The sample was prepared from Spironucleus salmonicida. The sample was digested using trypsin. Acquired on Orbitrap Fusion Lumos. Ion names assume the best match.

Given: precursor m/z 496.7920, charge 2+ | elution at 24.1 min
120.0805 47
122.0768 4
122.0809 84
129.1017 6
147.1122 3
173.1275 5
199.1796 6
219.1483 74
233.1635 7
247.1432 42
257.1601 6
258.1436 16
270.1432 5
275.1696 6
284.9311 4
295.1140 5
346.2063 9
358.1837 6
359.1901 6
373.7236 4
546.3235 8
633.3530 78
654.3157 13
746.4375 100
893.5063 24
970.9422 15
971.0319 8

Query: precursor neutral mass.
Evaluating 2 × (m/z − 1.00728) gives 991.569 Da.

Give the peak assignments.
y1+ +K	147.1122
y2+ +Q	275.1696
y3+ +A	346.2063
y5+ +SL	546.3235
y6+ +S	633.3530
y7+ +I	746.4375
y7++	373.7236
y8+ +F	893.5063
b2+ +VF	247.1432
y1-H2O+	129.1017
y2-H2O+	257.1601
y2-NH3+	258.1436
a2+	219.1483
SSLA internal	359.1901
F immonium	120.0805

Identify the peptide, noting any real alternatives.
* VFISSLAQK, very high